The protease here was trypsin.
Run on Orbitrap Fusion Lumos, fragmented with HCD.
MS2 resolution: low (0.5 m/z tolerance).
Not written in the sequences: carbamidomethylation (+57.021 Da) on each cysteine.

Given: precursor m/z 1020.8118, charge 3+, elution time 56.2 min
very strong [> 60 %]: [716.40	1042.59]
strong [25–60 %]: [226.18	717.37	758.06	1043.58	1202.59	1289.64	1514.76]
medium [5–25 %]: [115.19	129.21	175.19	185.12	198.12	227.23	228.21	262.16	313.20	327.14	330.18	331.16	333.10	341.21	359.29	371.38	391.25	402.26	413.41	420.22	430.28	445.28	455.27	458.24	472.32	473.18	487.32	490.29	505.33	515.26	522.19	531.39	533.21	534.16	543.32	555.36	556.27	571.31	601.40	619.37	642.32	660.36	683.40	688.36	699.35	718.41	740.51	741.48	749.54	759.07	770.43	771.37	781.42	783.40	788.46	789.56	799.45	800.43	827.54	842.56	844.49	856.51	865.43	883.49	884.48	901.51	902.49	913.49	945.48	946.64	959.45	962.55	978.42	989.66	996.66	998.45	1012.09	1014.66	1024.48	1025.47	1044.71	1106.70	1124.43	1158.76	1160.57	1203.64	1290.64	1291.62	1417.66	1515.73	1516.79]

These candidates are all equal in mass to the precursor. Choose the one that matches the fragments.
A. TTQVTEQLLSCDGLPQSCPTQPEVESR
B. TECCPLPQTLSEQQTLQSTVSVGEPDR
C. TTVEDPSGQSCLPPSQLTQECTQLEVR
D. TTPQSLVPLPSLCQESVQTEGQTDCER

It's A: TTQVTEQLLSCDGLPQSCPTQPEVESR. b and y ions matched to peaks: 25 for A, 5 for B, 3 for C and 4 for D.

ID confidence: 99%
Fragment ions: y1 175.19, b2-H2O 185.12, y2 262.16, b3-H2O 313.20, b3 331.16, y3 391.25, a4 402.26, b4 430.28, y4-H2O 472.32, y4 490.29, b5 531.39, y5-H2O 601.40, y5 619.37, b6-H2O 642.32, b6 660.36, y6-NH3 699.35, y6 716.40, y13++ 758.06, b7-H2O 770.43, b7 788.46, b7 M+1 789.56, y7 844.49, b8-H2O 883.49, b8 901.51, b8 M+1 902.49, y8 945.48, b9-H2O 996.66, b9 1014.66, y9-NH3 1025.47, y9 1042.59, y9 M+1 1043.58, y10 1202.59, y10 M+1 1203.64, y11 1289.64, y11 M+1 1290.64, y12 1417.66, y13 1514.76, y13 M+1 1515.73